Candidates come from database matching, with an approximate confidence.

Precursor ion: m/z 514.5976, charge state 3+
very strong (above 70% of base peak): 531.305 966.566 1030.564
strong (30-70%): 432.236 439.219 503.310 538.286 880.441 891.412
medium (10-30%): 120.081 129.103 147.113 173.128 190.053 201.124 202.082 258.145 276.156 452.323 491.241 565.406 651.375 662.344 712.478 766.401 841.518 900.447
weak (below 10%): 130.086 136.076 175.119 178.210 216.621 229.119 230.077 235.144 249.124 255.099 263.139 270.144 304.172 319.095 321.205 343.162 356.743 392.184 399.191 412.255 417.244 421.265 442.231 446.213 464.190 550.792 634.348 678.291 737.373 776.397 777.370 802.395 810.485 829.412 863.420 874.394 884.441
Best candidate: RFQVMNDIVYEK - confident, 99%
Chemical formula: C69H108N18O20S
Calculated monoisotopic mass: 1540.7708 Da
Precursor error: +0.1 ppm
Explained intensity: 61%
Bonds covered: 10 of 11
Precursor neutral mass: 1540.771 Da
Order not fixed by the main ion series: R1-F2
Peak identities: y1+ (147.113), y2+ (276.156), y3+ (439.219), y4+ (538.286), y5+ (651.375), y6+ (766.401), y7+ (880.441), b2+ (304.172), b3+ (432.236), b3++ (216.621), b4+ (531.305), b5+ (662.344), b7+ (891.412), b7++ (446.213), y1-H2O+ (129.103), y1-NH3+ (130.086), y2-H2O+ (258.145), y5-NH3+ (634.348), y7-NH3+ (863.420), b7-NH3+ (874.394), a4+ (503.310), int DI-CO (201.124), int ND-CO (202.082), int DI (229.119), int ND (230.077), int VY-CO (235.144), int VY (263.139), int NDI (343.162), int VYE (392.184), int NDIV (442.231), imm(F) (120.081), imm(Y) (136.076)

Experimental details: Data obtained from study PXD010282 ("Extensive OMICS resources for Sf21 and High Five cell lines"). Organisms in this study: Spodoptera frugiperda and Trichoplusia ni. Sample conditions: strain: High Five; material: cells; extract: tryptic peptides, high pH reversed-phase prefractionated; method: MaxQuant Andromeda peak list, HCD FTMS. Cleavage enzyme: trypsin. Peaks come from MaxQuant's processed lists, in which most multiply charged fragments are given as 1+.